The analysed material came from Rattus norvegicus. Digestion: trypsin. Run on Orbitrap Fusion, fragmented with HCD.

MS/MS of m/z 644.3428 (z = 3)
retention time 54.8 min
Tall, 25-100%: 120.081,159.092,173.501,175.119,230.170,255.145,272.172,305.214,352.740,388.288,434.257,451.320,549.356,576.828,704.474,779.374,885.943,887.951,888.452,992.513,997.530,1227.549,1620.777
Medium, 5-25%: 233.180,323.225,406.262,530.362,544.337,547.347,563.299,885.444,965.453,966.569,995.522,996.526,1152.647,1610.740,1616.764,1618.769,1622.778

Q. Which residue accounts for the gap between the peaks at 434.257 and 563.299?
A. For a gap of 129.042, the match is glutamate (E), with residue mass 129.043.

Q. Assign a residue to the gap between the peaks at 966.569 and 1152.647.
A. It works out to 186.078, which fits tryptophan (W) (residue mass 186.079).

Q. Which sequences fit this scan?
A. [TMTpro]-EETDWFDK[TMTpro]PR
Confidence: 99%
Other contenders: none close

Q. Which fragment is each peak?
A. imm. F (120.081); imm. W (159.092); y1 (175.119); y2-NH3 (255.145); y2 (272.172); intact tag (305.214); y3++ (352.740); a1 (406.262); b1 (434.257); int K[TMTpro]P (530.362); b2 (563.299); y6++ (576.828); y3 (704.474); b4 (779.374); b5 (965.453); y5 (966.569); y6 (1152.647); b7 (1227.549)

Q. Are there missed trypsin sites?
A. No missed cleavages.